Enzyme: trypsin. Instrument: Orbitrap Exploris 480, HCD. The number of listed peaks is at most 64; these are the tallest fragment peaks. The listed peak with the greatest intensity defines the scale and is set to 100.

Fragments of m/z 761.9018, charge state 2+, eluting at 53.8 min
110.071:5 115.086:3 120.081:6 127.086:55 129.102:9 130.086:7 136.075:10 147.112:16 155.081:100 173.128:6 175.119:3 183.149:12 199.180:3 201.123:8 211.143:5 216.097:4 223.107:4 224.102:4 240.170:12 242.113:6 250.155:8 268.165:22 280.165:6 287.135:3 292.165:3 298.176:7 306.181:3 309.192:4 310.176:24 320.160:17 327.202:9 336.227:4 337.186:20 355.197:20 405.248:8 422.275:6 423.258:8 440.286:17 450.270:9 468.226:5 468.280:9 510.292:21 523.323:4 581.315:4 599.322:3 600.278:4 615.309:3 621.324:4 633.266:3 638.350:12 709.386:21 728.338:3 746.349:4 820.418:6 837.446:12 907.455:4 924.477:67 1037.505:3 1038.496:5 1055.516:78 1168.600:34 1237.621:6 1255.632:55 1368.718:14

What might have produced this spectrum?
GPLSLMSQAQSLYK
Est. probability: 99%

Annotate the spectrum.
y1 = 147.11; y2 = 310.18; y3 = 423.26; y4 = 510.29; y5 = 638.35; y6 = 709.39; y7 = 837.45; y8 = 924.48; y9 = 1055.52; y10 = 1168.60; y11 = 1255.63; y12 = 1368.72; b2 = 155.08; b3 = 268.17; b4 = 355.20; b5 = 468.28; b6 = 599.32; y1-H2O = 129.10; y1-NH3 = 130.09; y2-H2O = 292.17; y3-H2O = 405.25; y5-NH3 = 621.32; y7-NH3 = 820.42; y8-NH3 = 907.46; y9-H2O = 1037.51; y9-NH3 = 1038.50; y11-H2O = 1237.62; b3-H2O = 250.16; b4-H2O = 337.19; b5-H2O = 450.27; b6-H2O = 581.32; a2 = 127.09; a3 = 240.17; a4 = 327.20; a5 = 440.29; int. LS-CO = 173.13; int. PL-CO = 183.15; int. LS = 201.12; int. PL = 211.14; int. SQ = 216.10; int. PLS-H2O = 280.17; int. SQA = 287.14; int. PLS = 298.18; immonium Y = 136.08

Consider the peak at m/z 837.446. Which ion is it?
What appears at m/z 837.446 is y7, namely the last 7 residues (QAQSLYK), charge 1+.

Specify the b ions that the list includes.
b2, b3, b4, b5 and b6.